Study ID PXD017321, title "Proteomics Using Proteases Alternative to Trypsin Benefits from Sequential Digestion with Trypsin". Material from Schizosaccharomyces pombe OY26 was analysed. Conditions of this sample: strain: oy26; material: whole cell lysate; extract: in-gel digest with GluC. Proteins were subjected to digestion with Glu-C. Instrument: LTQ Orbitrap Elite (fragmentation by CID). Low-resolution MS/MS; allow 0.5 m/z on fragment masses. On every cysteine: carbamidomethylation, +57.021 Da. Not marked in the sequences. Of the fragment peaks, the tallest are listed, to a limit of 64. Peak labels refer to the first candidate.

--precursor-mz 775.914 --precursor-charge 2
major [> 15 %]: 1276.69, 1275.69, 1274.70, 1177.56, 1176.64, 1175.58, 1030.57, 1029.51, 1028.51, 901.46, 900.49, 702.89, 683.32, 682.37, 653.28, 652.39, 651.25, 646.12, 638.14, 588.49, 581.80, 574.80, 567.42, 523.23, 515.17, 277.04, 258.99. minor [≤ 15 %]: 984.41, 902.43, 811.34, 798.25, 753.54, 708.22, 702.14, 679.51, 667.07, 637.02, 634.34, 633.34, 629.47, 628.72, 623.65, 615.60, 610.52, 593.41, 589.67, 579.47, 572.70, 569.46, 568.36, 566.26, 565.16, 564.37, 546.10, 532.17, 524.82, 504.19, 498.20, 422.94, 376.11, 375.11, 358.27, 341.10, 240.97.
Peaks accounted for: b_11 (1274.70), b_11 iso1 (1275.69), b_10^2 (588.49), b_8 (900.49), b_9 (1028.51), b_9 iso1 (1029.51), b_8 iso1 (901.46), b_6 (682.37), b_10 (1175.58), b_10 iso1 (1176.64), y_5 (651.25), b_5 (567.42), y_4 (523.23), y_2 (277.04), b_6 iso1 (683.32), y_3 (376.11), y_6 (798.25), b_7 (753.54), b_3 (341.10), b_5 iso1 (568.36), y_8 (984.41)
Assignment: ALRLLDAFQFVEE
Confidence in the match: 0.99
PTMs: none
Formula: C72H111N17O21
Matched intensity: 60%
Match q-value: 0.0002
Protein's organism: Schizosaccharomyces pombe
Measured neutral mass: 1549.813 Da